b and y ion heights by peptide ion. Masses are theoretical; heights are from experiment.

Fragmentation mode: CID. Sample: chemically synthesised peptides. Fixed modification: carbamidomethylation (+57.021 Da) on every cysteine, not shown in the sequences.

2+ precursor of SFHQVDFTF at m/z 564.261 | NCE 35
166.0863 16 y1
235.1077 2 b2
267.1339 34 y2
300.1505 1 b5 2+
357.6639 1 b6 2+
372.1666 3 b3
414.2024 9 y3
431.1981 2 b7 2+
447.2112 3 y7 2+
481.7220 100 b8 2+
500.2252 4 b4
529.2293 9 y4
599.2936 23 b5
628.2977 1 y5
714.3206 20 b6
756.3563 2 y6
861.3890 50 b7
893.4152 2 y7
962.4366 71 b8
1040.4836 1 y8

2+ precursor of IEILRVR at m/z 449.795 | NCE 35
175.1190 21 y1
243.1339 27 b2
272.1899 3 y4 2+
274.1874 8 y2
313.2052 1 b5 2+
328.7319 100 y5 2+
356.2180 6 b3
362.7394 1 b6 2+
393.2532 10 y6 2+
430.2885 7 y3
469.3021 1 b4
543.3726 8 y4
625.4032 16 b5
656.4566 15 y5
724.4716 19 b6
785.4992 4 y6

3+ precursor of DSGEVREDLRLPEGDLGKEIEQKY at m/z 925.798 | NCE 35
260.0877 1 b3
284.1423 1 y4 2+
310.1761 2 y2
340.6843 1 y5 2+
387.1748 1 b7 2+
389.1303 1 b4
405.2056 1 y6 2+
438.2347 2 y3
444.6883 1 b8 2+
469.2531 1 y7 2+
488.1987 1 b5
497.7638 1 y8 2+
501.2303 1 b9 2+
567.2773 1 y4
579.2809 2 b10 2+
611.8193 1 y10 2+
644.2998 1 b6
680.3614 3 y5
684.3493 1 b12 2+
753.3777 1 y13 2+
773.3424 11 b7
809.4039 2 y6
834.8948 19 b15 2+
888.3694 100 b8
891.4368 3 b16 2+
937.4989 1 y7
983.9951 10 b18 2+
994.5204 1 y8
1001.4534 1 b9
1048.5164 5 b19 2+
1066.5471 1 y18 2+
1105.0583 8 b20 2+
1107.6045 12 y9
1144.5977 1 y19 2+
1157.5546 1 b10
1194.1318 1 y20 2+
1222.6313 1 y10
1233.6090 15 b22 2+
1258.6532 1 y21 2+
1270.6385 1 b11
1279.6528 2 y11
1287.1639 1 y22 2+
1330.6799 1 y23 2+
1367.6914 1 b12
1408.6954 1 y12
1496.7340 1 b13
1505.7482 1 y13
1553.7554 1 b14
1618.8323 1 y14
1668.7823 1 b15
1774.9333 1 y15
1838.8879 1 b17
1888.0175 1 y16

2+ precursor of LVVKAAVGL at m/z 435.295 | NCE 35
132.1019 1 y1
189.1234 10 y2
213.1598 36 b2
256.1837 1 b5 2+
288.1918 4 y3
312.2282 4 b3
329.2183 1 y7 2+
341.2365 1 b7 2+
359.2289 1 y4
369.7473 1 b8 2+
378.7525 1 y8 2+
430.2660 1 y5
440.3231 1 b4
511.3603 1 b5
558.3610 9 y6
582.3973 5 b6
657.4294 100 y7
681.4658 20 b7
738.4872 7 b8
756.4978 2 y8

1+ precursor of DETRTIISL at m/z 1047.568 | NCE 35
502.2256 4 b4
603.2733 5 b5
702.4509 2 y6
716.3574 3 b6
803.4985 100 y7
829.4414 4 b7
916.4734 9 b8
932.5411 62 y8

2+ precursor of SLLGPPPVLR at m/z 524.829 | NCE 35
175.1190 1 y1
201.1234 20 b2
288.2030 3 y2
291.1921 1 y5 2+
314.2074 26 b3
339.7185 50 y6 2+
368.2292 4 y7 2+
371.2289 40 b4
387.2714 1 y3
424.7713 91 y8 2+
468.2816 3 b5
481.3133 2 y9 2+
484.3242 2 y4
565.3344 1 b6
581.3770 7 y5
662.3872 1 b7
678.4297 100 y6
735.4512 93 y7
761.4556 4 b8
848.5353 23 y8
874.5397 3 b9
961.6193 1 y9

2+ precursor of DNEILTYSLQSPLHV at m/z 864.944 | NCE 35
255.1452 5 y2
359.1198 6 b3
368.2292 2 y3
397.2320 1 y7 2+
465.2820 83 y4
472.2038 10 b4
522.2797 1 y9 2+
552.3140 47 y5
585.2878 10 b5
629.3455 1 y11 2+
680.3726 7 y6
686.3356 10 b6
750.4089 1 y13 2+
793.4567 10 y7
849.3989 13 b7
880.4887 23 y8
936.4309 9 b8
1043.5520 16 y9
1049.5150 9 b9
1144.5997 20 y10
1177.5735 10 b10
1257.6837 13 y11
1264.6056 100 b11
1361.6583 1 b12
1370.7678 2 y12
1474.7424 1 b13
1499.8104 1 y13
1611.8013 1 b14
1613.8534 1 y14

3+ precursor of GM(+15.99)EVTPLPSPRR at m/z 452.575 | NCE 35
166.1137 1 y2 2+
175.1190 5 y1
205.0641 17 b2
258.1561 1 y4 2+
306.6824 4 y5 2+
331.2201 1 y2
334.1067 17 b3
363.2245 3 y6 2+
411.7509 33 y7 2+
462.2747 40 y8 2+
511.8089 36 y9 2+
515.3049 1 y4
534.2228 5 b5
576.3302 100 y10 2+
591.3028 3 b11 2+
612.3576 12 y5
631.2756 2 b6
649.8479 9 y11 2+
725.4417 1 y6
744.3597 1 b7
822.4944 1 y7
1022.6105 1 y9

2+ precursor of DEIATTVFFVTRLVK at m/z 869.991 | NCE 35
245.0768 2 b2
246.1812 1 y2
358.1609 15 b3
359.2653 6 y3
429.1980 9 b4
431.7791 1 y7 2+
505.3133 2 y8 2+
515.3664 9 y4
530.2457 4 b5
554.8475 2 y9 2+
605.3713 6 y10 2+
616.4141 26 y5
631.2933 4 b6
655.8952 11 y11 2+
690.8615 3 b12 2+
691.4138 25 y12 2+
715.4825 27 y6
730.3618 9 b7
747.9557 26 y13 2+
812.4771 29 y14 2+
862.5509 38 y7
877.4302 2 b8
1009.6193 100 y8
1024.4985 4 b9
1108.6877 38 y9
1123.5670 3 b10
1209.7354 34 y10
1224.6146 1 b11
1310.7831 27 y11
1380.7158 15 b12
1381.8202 24 y12
1493.7998 21 b13
1494.9043 12 y13
1592.8683 29 b14

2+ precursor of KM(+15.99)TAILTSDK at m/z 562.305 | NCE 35
262.1397 6 y2
276.1376 10 b2
281.1569 1 b5 2+
282.1554 1 y5 2+
337.6989 1 b6 2+
338.6974 1 y6 2+
349.1718 18 y3
374.2160 2 y7 2+
377.1853 6 b3
388.2227 3 b7 2+
448.2224 6 b4
450.2195 25 y4
489.2522 28 b9 2+
498.2575 42 y9 2+
561.3065 1 b5
674.3906 17 b6
676.3876 20 y6
747.4247 24 y7
775.4382 7 b7
848.4724 68 y8
862.4703 7 b8
977.4972 38 b9
995.5078 100 y9

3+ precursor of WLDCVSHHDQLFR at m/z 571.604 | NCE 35
161.5973 1 y2 2+
175.1190 1 y1
218.1394 1 y3 2+
282.1686 1 y4 2+
300.1707 4 b2
322.1874 1 y2
339.6821 1 y5 2+
408.2116 3 y6 2+
415.1976 1 b3
435.2714 2 y3
449.6974 1 b7 2+
476.7410 3 y7 2+
518.2269 2 b8 2+
520.2570 5 y8 2+
563.3300 9 y4
569.7913 1 y9 2+
575.2283 1 b4
575.7404 1 b9 2+
639.7697 1 b10 2+
649.8066 13 y10 2+
674.2966 1 b5
678.3569 4 y5
696.3117 1 b11 2+
707.3201 100 y11 2+
761.3287 1 b6
763.8621 25 y12 2+
769.8459 1 b12 2+
815.4158 2 y6
898.3876 1 b7
952.4748 1 y7
1035.4465 1 b8
1039.5068 1 y8
1138.5752 1 y9
1150.4735 1 b9
1298.6058 1 y10

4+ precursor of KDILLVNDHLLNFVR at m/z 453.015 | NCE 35
137.5973 1 y2 2+
175.1190 1 y1
179.1103 1 b3 2+
235.6523 1 b4 2+
244.1292 1 b2
274.1874 8 y2
300.1801 1 y7 3+
338.5224 1 y8 3+
350.1977 1 b9 3+
357.2133 5 b3
381.2371 1 y6 2+
387.8924 1 b10 3+
398.7500 1 b7 2+
421.2558 9 y3
425.5871 5 b11 3+
447.2542 1 y11 3+
449.7665 1 y7 2+
456.2635 1 b8 2+
470.2973 31 b4
507.2800 4 y8 2+
522.6436 1 y13 3+
524.7929 1 b9 2+
535.2987 8 y4
545.6470 1 b14 3+
560.9859 1 y14 3+
564.3015 100 y9 2+
581.3350 8 b10 2+
583.3813 67 b5
613.8356 43 y10 2+
637.8770 6 b11 2+
648.3828 1 y5
670.3777 17 y11 2+
682.4498 4 b6
694.8984 18 b12 2+
726.9197 1 y12 2+
761.4669 1 y6
768.4327 1 b13 2+
796.4927 1 b7
898.5258 1 y7
911.5197 1 b8
1048.5786 1 b9

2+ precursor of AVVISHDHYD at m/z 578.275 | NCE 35
171.1128 5 b2
270.1812 16 b3
297.1081 17 y2
304.1818 1 b6 2+
383.2653 5 b4
387.1461 12 y6 2+
430.2247 16 b8 2+
434.1670 6 y3
443.6881 15 y7 2+
470.2973 6 b5
493.2223 78 y8 2+
511.7563 100 b9 2+
542.7565 12 y9 2+
549.1940 13 y4
607.3562 4 b6
686.2529 10 y5
722.3832 4 b7
773.2849 48 y6
859.4421 31 b8
886.3690 44 y7
985.4374 24 y8
1022.5054 2 b9
1084.5059 1 y9

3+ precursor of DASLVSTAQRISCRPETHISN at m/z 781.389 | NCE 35
220.0928 1 y2
274.1034 2 b3
286.1454 1 y5 2+
333.1768 2 y3
387.1874 4 b4
399.1931 2 y7 2+
470.2358 3 y4
477.2436 1 y8 2+
486.2558 5 b5
515.2698 2 b10 2+
557.2589 2 y9 2+
571.2834 3 y5
573.2878 2 b6
600.7750 2 y10 2+
615.3279 5 b12 2+
657.3170 4 y11 2+
695.3432 3 b13 2+
700.3260 6 y6
735.3676 5 y12 2+
745.3727 16 b8
773.3937 25 b14 2+
797.3788 3 y7
799.3968 8 y13 2+
834.9153 6 y14 2+
873.4312 3 b9
885.4392 8 y15 2+
886.4414 25 b16 2+
928.9552 52 y16 2+
936.9653 14 b17 2+
953.4799 4 y8
978.4894 33 y17 2+
1005.4947 100 b18 2+
1029.5323 2 b10
1035.0315 11 y18 2+
1062.0367 30 b19 2+
1078.5475 11 y19 2+
1105.5527 5 b20 2+
1113.5106 1 y9
1142.6165 1 b11
1200.5426 1 y10
1229.6484 1 b12
1313.6267 1 y11
1389.6791 1 b13